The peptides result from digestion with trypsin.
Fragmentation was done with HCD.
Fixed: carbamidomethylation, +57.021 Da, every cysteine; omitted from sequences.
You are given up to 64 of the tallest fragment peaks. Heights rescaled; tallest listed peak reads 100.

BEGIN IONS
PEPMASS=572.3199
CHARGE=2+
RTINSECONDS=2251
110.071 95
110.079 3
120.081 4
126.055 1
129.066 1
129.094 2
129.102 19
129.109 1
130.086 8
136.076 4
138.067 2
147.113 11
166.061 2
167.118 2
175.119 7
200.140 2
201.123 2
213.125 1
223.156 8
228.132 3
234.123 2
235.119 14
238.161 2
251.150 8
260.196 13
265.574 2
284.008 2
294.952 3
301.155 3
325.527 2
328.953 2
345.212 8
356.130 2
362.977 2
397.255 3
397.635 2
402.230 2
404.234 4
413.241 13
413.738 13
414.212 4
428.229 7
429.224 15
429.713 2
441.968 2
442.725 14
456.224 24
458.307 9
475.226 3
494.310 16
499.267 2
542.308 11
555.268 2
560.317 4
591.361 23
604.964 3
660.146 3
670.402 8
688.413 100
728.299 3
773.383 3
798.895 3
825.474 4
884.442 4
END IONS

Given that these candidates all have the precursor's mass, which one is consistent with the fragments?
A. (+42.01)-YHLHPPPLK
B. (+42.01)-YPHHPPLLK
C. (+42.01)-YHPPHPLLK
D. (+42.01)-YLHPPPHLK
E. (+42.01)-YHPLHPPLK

The answer is D.

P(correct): 0.99
Fragment assignments: imm H = 110.071; y1-H2O+ = 129.102; y1-NH3+ = 130.086; imm Y = 136.076; y1+ = 147.113; internal LH-CO = 223.156; internal HP = 235.119; internal LH = 251.150; y2+ = 260.196; b2-H2O+ = 301.155; y3+ = 397.255; y7++ = 413.241; a3+ = 428.229; internal HPPP = 429.224; b7++ = 442.725; b3+ = 456.224; y4+ = 494.310; b8++ = 499.267; internal PPPHL = 542.308; y5+ = 591.361; y6+ = 688.413; y7+ = 825.474; b7+ = 884.442